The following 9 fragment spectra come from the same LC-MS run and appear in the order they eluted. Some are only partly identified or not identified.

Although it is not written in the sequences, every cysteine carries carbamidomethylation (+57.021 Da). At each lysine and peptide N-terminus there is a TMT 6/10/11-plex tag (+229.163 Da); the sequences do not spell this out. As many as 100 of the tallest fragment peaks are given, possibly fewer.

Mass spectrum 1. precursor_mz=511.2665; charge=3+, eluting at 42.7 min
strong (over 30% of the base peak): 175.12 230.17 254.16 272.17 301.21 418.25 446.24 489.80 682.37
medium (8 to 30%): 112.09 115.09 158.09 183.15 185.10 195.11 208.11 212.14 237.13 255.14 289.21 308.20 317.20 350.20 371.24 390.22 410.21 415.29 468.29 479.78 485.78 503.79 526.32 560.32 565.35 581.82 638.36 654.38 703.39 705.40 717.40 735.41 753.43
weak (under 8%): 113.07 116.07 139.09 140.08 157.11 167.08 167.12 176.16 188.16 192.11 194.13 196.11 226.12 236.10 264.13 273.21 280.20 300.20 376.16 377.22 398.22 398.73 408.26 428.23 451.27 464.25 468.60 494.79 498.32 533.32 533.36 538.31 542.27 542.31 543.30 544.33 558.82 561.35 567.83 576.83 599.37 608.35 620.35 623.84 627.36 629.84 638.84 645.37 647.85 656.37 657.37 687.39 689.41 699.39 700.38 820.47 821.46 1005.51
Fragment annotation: y1 +R = 175.12, y2 +P = 272.17, b1 +S = 317.20, b2 +E = 446.24, b3 +P = 543.30, b4 +R = 699.39, b4²⁺ = 350.20, b5²⁺ +P = 398.73, b7²⁺ +PI = 503.79, y1-H2O = 157.11, y1-NH3 = 158.09, y2-H2O = 254.16, y2-NH3 = 255.14, y6-H3PO4 = 638.36, y7-H3PO4 = 735.41, b2-H2O = 428.23, b4-NH3 = 682.37, b5-NH3²⁺ = 390.22, b7-H2O²⁺ = 494.79, b8-H2O²⁺ = 538.31, b9-H3PO4²⁺ = 581.82, a1 = 289.21, a2 = 418.25, int. PP-CO = 167.12, int. PP = 195.11, int. PPI = 308.20, int. PRPPI = 561.35, immonium R-NH3 = 112.09, cleaved tag = 230.17
Best candidate: SEPRPPISS(+79.97)PR
Match probability: 75%
Lower-ranked matches: SEPRPPIS(+79.97)SPR (confidence 25%)
The peaks do not settle the modification site.

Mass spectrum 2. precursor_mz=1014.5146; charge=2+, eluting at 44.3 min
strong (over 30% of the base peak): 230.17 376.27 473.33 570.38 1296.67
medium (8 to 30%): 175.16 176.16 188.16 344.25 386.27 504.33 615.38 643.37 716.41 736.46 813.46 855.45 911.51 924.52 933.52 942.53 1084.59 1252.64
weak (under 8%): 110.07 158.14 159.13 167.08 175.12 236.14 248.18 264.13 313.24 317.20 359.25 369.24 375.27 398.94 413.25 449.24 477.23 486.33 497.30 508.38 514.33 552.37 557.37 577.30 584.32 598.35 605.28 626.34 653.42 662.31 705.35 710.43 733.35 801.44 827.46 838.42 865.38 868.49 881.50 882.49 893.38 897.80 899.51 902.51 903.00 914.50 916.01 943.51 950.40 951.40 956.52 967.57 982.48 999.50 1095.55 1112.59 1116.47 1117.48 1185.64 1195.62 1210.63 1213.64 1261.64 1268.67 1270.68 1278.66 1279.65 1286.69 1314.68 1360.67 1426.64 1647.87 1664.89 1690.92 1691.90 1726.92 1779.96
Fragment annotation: y1 +K = 376.27, y2 +P = 473.33, y3 +P = 570.38, b1 +R = 386.27, b2 +Q = 514.33, b3 +E = 643.37, y1-NH3 = 359.25, y3-H2O = 552.37, y4-H3PO4 = 653.42, b2-NH3 = 497.30, b3-NH3 = 626.34, b5-CH4SO = 855.45, b7-CH4SO = 999.50, b8-CH4SO = 1112.59, b9-CH4SO = 1213.64, b10-H3PO4 = 1360.67, a2 = 486.33, a3 = 615.38, cleaved tag = 230.17
Best candidate: RQEM(+15.99)ESGITT(+79.97)PPK
Match probability: 65%
Lower-ranked matches: RQEM(+15.99)ES(+79.97)GITTPPK (confidence 20%); RQEM(+15.99)ESGIT(+79.97)TPPK (confidence 10%)
The peaks do not settle the modification site.

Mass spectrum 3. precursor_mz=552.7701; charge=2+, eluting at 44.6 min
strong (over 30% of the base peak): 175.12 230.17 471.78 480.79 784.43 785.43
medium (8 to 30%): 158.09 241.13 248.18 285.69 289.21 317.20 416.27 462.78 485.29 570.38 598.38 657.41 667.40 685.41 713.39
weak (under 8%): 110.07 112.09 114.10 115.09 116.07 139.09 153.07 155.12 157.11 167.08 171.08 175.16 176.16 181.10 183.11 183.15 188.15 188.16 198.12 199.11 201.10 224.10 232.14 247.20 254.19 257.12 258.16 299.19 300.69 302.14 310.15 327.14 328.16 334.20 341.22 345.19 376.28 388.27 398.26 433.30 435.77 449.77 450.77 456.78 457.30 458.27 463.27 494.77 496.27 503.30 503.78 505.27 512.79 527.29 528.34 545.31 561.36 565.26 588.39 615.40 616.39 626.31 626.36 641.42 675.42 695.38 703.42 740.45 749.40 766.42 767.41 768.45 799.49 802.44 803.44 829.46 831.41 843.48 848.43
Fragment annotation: y1 +R = 175.12, b1 +S = 317.20, b2 +V = 416.27, b3 +S = 503.30, b4 +L = 616.39, y1-H2O = 157.11, y1-NH3 = 158.09, y2-CH4SO = 258.16, b2-H2O = 398.26, b3-H2O = 485.29, b4-H2O = 598.38, b5-H3PO4 = 685.41, a1 = 289.21, a2 = 388.27, a4 = 588.39, precursor-H3PO4²⁺ = 503.78, immonium R-NH3 = 112.09, cleaved tag = 230.17
Best candidate: SVSLS(+79.97)M(+15.99)R
Match probability: 85%
Lower-ranked matches: SVS(+79.97)LSM(+15.99)R (confidence 10%)
The peaks do not settle the modification site.

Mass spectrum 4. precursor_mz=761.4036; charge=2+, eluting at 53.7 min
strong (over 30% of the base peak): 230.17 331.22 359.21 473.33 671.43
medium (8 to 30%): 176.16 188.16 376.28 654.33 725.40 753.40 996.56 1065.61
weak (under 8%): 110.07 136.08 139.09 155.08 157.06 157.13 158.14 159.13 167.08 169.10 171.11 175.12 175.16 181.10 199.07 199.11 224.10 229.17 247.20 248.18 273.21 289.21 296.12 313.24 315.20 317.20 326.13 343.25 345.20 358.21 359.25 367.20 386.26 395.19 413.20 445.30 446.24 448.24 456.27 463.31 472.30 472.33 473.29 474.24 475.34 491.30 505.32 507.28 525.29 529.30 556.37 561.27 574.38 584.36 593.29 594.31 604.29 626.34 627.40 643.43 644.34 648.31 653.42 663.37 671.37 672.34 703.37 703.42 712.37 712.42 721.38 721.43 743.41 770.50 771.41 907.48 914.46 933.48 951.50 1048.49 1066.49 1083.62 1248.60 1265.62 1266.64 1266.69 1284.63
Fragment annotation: y1 +K = 376.28, y2 +P = 473.33, y3 +T = 574.38, y4 +P = 671.43, y5 +V = 770.50, b1 +E = 359.21, b2 +P = 456.27, y1-NH3 = 359.25, y3-H2O = 556.37, y4-H2O = 653.42, y8-H3PO4 = 1065.61, b3-H3PO4 = 525.29, b4-H3PO4 = 654.33, b5-H3PO4 = 753.40, b7-H3PO4 = 951.50, a1 = 331.22, precursor-H3PO4²⁺ = 712.42, int. PT-CO = 171.11, int. PT-H2O = 181.10, int. PT = 199.11, cleaved tag = 230.17
Best candidate: EPS(+79.97)EVPTPK
Match probability: 99%
Lower-ranked matches: none

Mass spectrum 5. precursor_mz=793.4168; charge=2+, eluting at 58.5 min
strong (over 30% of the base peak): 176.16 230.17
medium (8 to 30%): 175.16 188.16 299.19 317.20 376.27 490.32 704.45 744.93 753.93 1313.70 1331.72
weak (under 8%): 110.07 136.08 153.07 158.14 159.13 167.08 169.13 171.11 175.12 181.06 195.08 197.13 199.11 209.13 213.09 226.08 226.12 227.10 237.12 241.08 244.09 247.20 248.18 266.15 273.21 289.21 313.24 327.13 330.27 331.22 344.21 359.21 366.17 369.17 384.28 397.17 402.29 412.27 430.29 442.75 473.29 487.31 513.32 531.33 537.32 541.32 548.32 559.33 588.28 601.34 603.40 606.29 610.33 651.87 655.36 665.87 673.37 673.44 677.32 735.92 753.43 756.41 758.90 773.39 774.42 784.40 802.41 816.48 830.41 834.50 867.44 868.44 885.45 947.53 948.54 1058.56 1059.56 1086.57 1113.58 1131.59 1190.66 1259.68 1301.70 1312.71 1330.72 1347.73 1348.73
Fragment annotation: y1 +K = 376.27, y2 +N = 490.32, y3 +L = 603.40, y4 +T = 704.45, y6 +NE = 947.53, b1 +S(+79.97) = 397.17, y2-NH3 = 473.29, y4-NH3²⁺ = 344.21, y7-H2O = 1058.56, b2-H3PO4 = 412.27, b3-H3PO4 = 541.32, b4-H3PO4 = 655.36, b6-H3PO4 = 885.45, a1 = 369.17, cleaved tag = 230.17, y7-H2O 13C = 1059.56
Best candidate: S(+79.97)LENETLNK
Match probability: 80%
Lower-ranked matches: SLENET(+79.97)LNK (confidence 20%)
The peaks do not settle the modification site.

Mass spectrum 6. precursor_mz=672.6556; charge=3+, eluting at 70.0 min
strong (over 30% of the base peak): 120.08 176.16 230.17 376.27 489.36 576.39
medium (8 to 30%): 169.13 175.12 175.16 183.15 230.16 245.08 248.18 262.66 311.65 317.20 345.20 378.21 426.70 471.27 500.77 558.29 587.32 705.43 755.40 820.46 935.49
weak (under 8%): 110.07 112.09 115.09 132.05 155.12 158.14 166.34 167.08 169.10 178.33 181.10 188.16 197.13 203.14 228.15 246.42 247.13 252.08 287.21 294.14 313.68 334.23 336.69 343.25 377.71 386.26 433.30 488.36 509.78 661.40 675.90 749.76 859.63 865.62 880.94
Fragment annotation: y1 +K = 376.27, y2 +L = 489.36, y3 +S = 576.39, y4 +E = 705.43, y5 +D = 820.46, y6 +D = 935.49, b1 +S = 317.20, b2-H2O²⁺ = 228.15, b3-H2O²⁺ = 311.65, b4-H3PO4²⁺ = 345.20, immonium R-NH3 = 112.09, immonium F = 120.08, cleaved tag = 230.17
Best candidate: SRS(+79.97)FT(+79.97)LDDESLK
Match probability: 55%
Lower-ranked matches: S(+79.97)RSFT(+79.97)LDDESLK (confidence 25%); S(+79.97)RS(+79.97)FTLDDESLK (confidence 20%)
The peaks do not settle the modification site.

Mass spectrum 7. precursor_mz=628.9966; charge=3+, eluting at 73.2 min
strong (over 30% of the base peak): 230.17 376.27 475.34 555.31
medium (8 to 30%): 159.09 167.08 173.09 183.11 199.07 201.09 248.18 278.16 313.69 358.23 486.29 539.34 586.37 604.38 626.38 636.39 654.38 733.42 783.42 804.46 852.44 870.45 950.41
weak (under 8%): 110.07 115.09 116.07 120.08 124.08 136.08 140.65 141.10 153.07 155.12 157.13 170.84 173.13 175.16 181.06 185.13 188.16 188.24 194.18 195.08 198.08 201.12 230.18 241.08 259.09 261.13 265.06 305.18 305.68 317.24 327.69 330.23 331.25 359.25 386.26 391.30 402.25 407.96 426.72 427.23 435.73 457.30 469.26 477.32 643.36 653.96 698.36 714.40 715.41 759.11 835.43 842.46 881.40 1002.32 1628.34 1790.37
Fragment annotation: y1 +K = 376.27, y2 +V = 475.34, y3 +E = 604.38, y5 +AE = 804.46, b1 +Q = 358.23, b2 +Q = 486.29, b5 +S(+79.97)VE = 881.40, y1-NH3 = 359.25, y3-H2O = 586.37, y4-H2O = 715.41, b2-NH3 = 469.26, b3-H3PO4 = 555.31, b4-H3PO4 = 654.38, b5-H3PO4 = 783.42, b6-H3PO4 = 870.45, b6-H2O = 950.41, a1 = 330.23, int. LA-CO = 157.13, int. AE-CO = 173.09, int. SL-CO = 173.13, int. SL-H2O = 183.11, int. LA = 185.13, int. AE = 201.09, int. SL = 201.12, int. EE-H2O = 241.08, int. EE = 259.09, cleaved tag = 230.17
Best candidate: QQS(+79.97)VESLAEEVK
Match probability: 99%
Lower-ranked matches: none

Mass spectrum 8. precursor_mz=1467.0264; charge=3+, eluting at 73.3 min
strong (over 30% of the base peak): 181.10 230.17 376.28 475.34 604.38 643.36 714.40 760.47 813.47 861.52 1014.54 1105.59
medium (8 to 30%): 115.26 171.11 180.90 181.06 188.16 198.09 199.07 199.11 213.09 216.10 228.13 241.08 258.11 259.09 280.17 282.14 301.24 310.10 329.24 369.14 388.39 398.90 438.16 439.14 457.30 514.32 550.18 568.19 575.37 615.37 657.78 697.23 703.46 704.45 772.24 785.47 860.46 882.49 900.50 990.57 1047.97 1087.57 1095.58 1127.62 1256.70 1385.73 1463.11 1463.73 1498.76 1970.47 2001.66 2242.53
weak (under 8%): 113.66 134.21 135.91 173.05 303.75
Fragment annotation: y1 +K = 376.28, y2 +V = 475.34, y3 +E = 604.38, y4 +V = 703.46, y5 +G = 760.47, y6 +T = 861.52, y7 +E = 990.57, y8 +D = 1105.59, b1 +V = 329.24, b2 +Q = 457.30, b3 +G = 514.32, b4 +E = 643.36, b5 +A = 714.40, b6 +V = 813.47, b7 +S = 900.50, b8 +N = 1014.54, b9 +I = 1127.62, b12 +QEN = 1498.76, y8-H2O = 1087.57, b7-H2O = 882.49, a1 = 301.24, a4 = 615.37, a6 = 785.47, int. AV = 171.11, int. PT-H2O = 181.10, int. NT-H2O = 198.09, int. PT = 199.11, int. NT = 216.10, int. NI = 228.13, int. EE-H2O = 241.08, int. QE = 258.11, int. EE = 259.09, cleaved tag = 230.17
Best candidate: VQGEAVSNIQENTQT(+79.97)PTVQEESEEEEVDETGVEVK
Match probability: 55%
Lower-ranked matches: VQGEAVSNIQENTQTPTVQEES(+79.97)EEEEVDETGVEVK (confidence 15%); VQGEAVSNIQENT(+79.97)QTPTVQEESEEEEVDETGVEVK (confidence 15%); VQGEAVSNIQENTQTPT(+79.97)VQEESEEEEVDETGVEVK (confidence 10%)
The peaks do not settle the modification site.

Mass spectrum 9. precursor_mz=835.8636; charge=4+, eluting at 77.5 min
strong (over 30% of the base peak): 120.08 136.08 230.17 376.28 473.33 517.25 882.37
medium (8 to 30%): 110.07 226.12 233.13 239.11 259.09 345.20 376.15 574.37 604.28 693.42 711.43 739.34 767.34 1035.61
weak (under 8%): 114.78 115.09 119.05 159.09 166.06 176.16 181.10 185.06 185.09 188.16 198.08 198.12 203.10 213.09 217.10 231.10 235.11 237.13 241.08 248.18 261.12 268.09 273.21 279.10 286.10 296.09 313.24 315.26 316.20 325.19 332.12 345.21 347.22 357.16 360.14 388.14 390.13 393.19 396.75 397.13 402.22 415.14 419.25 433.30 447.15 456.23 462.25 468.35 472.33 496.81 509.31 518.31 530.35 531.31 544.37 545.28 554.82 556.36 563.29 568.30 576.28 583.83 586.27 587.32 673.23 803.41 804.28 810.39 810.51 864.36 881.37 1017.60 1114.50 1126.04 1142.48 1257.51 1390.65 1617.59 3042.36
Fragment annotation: y1 +K = 376.28, y2 +P = 473.33, y3 +T = 574.37, y4 +H = 711.43, y5 +V = 810.51, y7 +PQ = 1035.61, y7²⁺ = 518.31, y8²⁺ +M = 583.83, b1 +D = 345.20, b2 +G = 402.22, b3 +D = 517.25, b4 +S = 604.28, b5 +Y = 767.34, b6 +D = 882.37, b8 +PY = 1142.48, b9 +D = 1257.51, y3-H2O = 556.36, y4-H2O = 693.42, y4-H2O²⁺ = 347.22, y5-H2O²⁺ = 396.75, y7-H2O = 1017.60, y7-H2O²⁺ = 509.31, b4-H2O = 586.27, b6-H2O = 864.36, a4 = 576.28, a5 = 739.34, int. DP-CO = 185.09, int. PQ-CO = 198.12, int. TE-CO = 203.10, int. DP = 213.09, int. PQ = 226.12, int. TE = 231.10, int. PY-CO = 233.13, int. VH = 237.13, int. HT = 239.11, int. EE-H2O = 241.08, int. EE = 259.09, int. PY = 261.12, int. YD = 279.10, int. PQV = 325.19, int. MPQ = 357.16, int. TEE = 360.14, int. YDP = 376.15, int. EEE = 388.14, int. EEM = 390.13, int. MPQV = 456.23, int. PQVH = 462.25, int. PQVHT = 563.29, immonium H = 110.07, immonium F = 120.08, immonium Y = 136.08, cleaved tag = 230.17
Best candidate: DGDSYDPYDFS(+79.97)DTEEEMPQVHTPK
Match probability: 65%
Lower-ranked matches: DGDSYDPYDFSDT(+79.97)EEEMPQVHTPK (confidence 35%)
The peaks do not settle the modification site.

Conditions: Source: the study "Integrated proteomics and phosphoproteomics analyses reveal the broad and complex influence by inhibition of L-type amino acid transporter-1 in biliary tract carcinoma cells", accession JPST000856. Species: Homo sapiens. Experimental condition: strain: KKU-100; material: biliary tract cancer cells; extract: IMAC phosphopeptide enrichment. Proteins were proteolysed with trypsin. What were the spectra measured on? Q Exactive.